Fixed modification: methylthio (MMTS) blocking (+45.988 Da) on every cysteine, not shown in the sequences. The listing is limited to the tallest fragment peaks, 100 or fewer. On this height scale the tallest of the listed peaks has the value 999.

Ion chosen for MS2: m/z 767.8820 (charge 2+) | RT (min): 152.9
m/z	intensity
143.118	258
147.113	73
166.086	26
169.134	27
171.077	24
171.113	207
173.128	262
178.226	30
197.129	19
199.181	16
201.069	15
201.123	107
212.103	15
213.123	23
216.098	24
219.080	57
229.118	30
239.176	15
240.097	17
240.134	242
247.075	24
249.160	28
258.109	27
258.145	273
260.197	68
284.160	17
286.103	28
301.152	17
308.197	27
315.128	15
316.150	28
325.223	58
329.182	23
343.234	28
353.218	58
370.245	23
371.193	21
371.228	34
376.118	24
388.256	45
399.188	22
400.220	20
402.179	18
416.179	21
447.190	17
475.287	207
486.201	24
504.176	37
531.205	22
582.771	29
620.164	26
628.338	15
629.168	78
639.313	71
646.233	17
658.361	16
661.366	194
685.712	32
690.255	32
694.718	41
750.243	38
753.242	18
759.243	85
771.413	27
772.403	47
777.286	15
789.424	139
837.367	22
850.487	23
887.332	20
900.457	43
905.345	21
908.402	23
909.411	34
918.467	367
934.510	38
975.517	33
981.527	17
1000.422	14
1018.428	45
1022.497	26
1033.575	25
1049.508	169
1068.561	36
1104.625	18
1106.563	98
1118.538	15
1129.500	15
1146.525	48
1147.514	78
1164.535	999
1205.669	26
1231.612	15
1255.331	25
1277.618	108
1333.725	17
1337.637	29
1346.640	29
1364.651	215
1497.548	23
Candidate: GISLN(+0.98)MEQWSQLK
Probability correct: 0.99
Modified residues: deamidation on N5
Monoisotopic mass: 1533.7497 Da
Matched intensity: 75%
Bond coverage: 11 of 12
Measured neutral mass: 1533.749 Da
Residues whose order the peaks leave open: G1-I2
Annotated peaks: 143.12: a2; 147.11: y1; 171.11: b2; 173.13: internal IS-CO; 201.12: internal IS; 216.10: internal SQ; 219.08: internal N(+0.98)M-CO; 229.12: internal LN(+0.98); 240.10: internal EQ-H2O; 240.13: b3-H2O; 247.08: internal N(+0.98)M; 258.11: internal EQ; 258.15: b3; 260.20: y2; 316.15: internal SLN(+0.98); 329.18: internal SQL; 343.23: a4; 353.22: b4-H2O; 370.25: y3-H2O; 371.23: b4; 376.12: internal N(+0.98)ME; 388.26: y3; 402.18: internal QWS; 447.19: internal SLN(+0.98)M; 475.29: y4; 504.18: internal N(+0.98)MEQ; 582.77: y9++; 639.31: y10++; 661.37: y5; 771.41: y6-H2O; 772.40: y6-NH3; 789.42: y6; 900.46: y7-H2O; 918.47: y7; 1049.51: y8; 1129.50: b10-H2O; 1146.53: y9-H2O; 1147.51: b10; 1164.54: y9; 1277.62: y10; 1346.64: y11-H2O; 1364.65: y11

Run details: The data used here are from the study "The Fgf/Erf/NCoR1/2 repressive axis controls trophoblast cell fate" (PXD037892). This one is from Mus musculus. Sample details: strain: TSGFP trophoblast stem cell line; material: trophoblast stem cells; genotype: Tbl1x-3xFlag overexpression; treatment: PD0325901; dose: 3 µM; extract: anti-FLAG co-immunoprecipitation of nuclear extract, on-bead digest; method: Orbitrap Fusion Lumos. Peptides were generated by digestion with trypsin. Precursor fragmentation: HCD.